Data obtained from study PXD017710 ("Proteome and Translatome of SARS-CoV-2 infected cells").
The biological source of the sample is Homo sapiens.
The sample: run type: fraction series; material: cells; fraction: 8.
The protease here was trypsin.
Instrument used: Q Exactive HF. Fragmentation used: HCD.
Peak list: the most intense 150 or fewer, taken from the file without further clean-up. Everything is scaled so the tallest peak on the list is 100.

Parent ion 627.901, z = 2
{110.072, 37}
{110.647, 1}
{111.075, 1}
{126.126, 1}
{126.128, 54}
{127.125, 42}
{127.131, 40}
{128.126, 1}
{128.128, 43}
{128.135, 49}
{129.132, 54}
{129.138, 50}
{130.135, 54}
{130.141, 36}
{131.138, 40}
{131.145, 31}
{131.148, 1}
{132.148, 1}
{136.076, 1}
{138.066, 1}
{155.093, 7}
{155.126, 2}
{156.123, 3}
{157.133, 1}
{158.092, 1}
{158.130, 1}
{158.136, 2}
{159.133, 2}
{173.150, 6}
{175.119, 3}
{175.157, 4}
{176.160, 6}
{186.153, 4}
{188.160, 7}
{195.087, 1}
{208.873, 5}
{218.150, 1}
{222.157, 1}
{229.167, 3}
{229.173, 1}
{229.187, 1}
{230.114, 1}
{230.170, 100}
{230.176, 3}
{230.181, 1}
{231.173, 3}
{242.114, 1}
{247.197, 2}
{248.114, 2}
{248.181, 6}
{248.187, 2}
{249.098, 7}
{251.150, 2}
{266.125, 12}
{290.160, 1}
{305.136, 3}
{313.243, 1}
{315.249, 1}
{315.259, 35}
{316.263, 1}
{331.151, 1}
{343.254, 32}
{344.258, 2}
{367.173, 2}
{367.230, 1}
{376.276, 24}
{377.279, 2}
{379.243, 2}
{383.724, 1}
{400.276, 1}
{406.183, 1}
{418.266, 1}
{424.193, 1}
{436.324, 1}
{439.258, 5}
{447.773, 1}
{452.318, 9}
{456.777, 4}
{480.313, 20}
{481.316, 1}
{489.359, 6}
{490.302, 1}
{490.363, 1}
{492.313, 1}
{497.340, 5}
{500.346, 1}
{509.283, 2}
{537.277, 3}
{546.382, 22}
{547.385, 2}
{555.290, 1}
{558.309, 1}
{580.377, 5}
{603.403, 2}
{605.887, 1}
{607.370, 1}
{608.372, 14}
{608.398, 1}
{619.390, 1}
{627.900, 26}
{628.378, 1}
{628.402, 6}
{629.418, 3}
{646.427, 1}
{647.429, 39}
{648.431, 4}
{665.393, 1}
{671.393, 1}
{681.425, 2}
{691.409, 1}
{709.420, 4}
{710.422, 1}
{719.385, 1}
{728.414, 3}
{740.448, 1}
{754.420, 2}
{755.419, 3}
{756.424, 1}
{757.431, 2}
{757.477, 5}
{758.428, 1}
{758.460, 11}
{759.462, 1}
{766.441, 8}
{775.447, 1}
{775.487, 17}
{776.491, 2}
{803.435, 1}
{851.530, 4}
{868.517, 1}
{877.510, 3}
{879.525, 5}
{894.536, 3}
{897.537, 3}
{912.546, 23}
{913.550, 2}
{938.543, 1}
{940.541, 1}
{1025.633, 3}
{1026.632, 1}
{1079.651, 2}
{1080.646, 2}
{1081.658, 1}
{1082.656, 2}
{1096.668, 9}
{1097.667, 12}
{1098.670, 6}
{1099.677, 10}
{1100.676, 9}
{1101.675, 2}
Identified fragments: 230.170: tag ion | 126.128: reporter ion | 130.135: reporter ion | 129.132: reporter ion | 129.138: reporter ion | 128.135: reporter ion | 128.128: reporter ion | 127.125: reporter ion | 131.138: reporter ion | 127.131: reporter ion | 647.429: y(4) | 110.072: immonium H | 130.141: reporter ion | 315.259: a(1) | 343.254: b(1) | 131.145: reporter ion | 627.900: prec++ | 376.276: y(1) | 912.546: y(6) | 546.382: y(3) | 480.313: b(2) | 775.487: y(5) | 608.372: b(3) | 266.125: internal HQ | 758.460: y(5)-NH3 | 452.318: a(2) | 766.441: b(5) | 489.359: y(2) | 628.402: prec++ iso1 | 757.477: y(5)-H2O | 879.525: b(6) | 580.377: a(3) | 709.420: b(4) | 456.777: y(6)++ | 851.530: a(6) | 648.431: y(4) iso1 | 894.536: y(6)-H2O | 231.173: tag ion iso1 | 629.418: y(4)-H2O | 913.550: y(6) iso1 | 547.385: y(3) iso1 | 377.279: y(1) iso1 | 379.243: y(5)-H2O++ | 344.258: b(1) iso1 | 681.425: a(4) | 367.173: internal HQT | 776.491: y(5) iso1 | 481.316: b(2) iso1 | 230.114: internal QT | 111.075: immonium H iso1 | 424.193: internal HQTG | 126.126: reporter ion | 383.724: b(5)++ | 619.390: prec-NH3++ | 691.409: b(4)-H2O | 316.263: a(1) iso1 | 131.148: reporter ion | 128.126: reporter ion | 132.148: reporter ion iso1 | 759.462: y(5)-NH3 iso1 | 710.422: b(4) iso1 | 447.773: y(6)-H2O++ | 490.363: y(2) iso1
Putative peptide: [+229.1629]-IHQTGLK[+229.1629]
Confidence: very high, 99%
Competing matches: n/a
Modified residues: a TMT 6/10/11-plex tag on the N-terminus and a TMT 6/10/11-plex tag on K7
Matched intensity: 82%
Cleavages seen: 6 of 6
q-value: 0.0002
Source protein: Regulator of nonsense transcripts 1 (UPF1, Q92900)
Residues: 545-551
Species: Homo sapiens
Order taken from the database: none